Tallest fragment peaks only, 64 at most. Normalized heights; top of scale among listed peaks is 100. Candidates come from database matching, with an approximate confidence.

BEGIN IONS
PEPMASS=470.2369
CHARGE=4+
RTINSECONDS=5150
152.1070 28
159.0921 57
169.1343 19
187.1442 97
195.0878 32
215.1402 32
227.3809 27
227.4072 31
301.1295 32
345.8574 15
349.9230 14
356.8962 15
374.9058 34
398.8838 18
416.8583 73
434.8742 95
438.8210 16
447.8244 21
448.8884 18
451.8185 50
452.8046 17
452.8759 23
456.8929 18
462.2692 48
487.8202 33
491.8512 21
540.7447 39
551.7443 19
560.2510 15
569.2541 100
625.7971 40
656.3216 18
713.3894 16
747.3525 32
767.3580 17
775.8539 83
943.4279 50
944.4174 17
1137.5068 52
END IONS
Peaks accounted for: y4 (462.27), y8 (943.43), y9^2 +H (540.74), y10 +G (1137.51), y10^2 (569.25), y11^2 +I (625.80), y13^2 +GW (747.35), y14^2 +G (775.85), b2 +LT (215.14), y10-H2O^2 (560.25), y14-NH3^2 (767.36), a2 (187.14), GH internal (195.09), GGW internal (301.13), immonium W (159.09)
Proposed sequence: LTLGGWIGHDDNHSLSR
Conf.: 0.99
Chemical formula: C81H124N26O26; Monoisotopic mass: 1876.9180 Da; Mass error: +0.3 ppm; Source protein: Penicillin-binding protein 1B (pbp1B, A0A0H2ZPW7); Position in protein: 670-686; Neutral mass: 1876.918 Da; Order taken from the database: L1-T2, G5-W6, D10-H13, S14-R17

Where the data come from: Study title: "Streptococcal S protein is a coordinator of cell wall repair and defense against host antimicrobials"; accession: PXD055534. Sample organism: Streptococcus pneumoniae D39. Conditions of this sample: strain: D39; material: cell lysate; medium: C+Y medium; time: exponential phase (OD600 0.2); extract: GFP-Trap pull-down. Peptides were produced with trypsin as the protease. Data were collected on Orbitrap Exploris 480.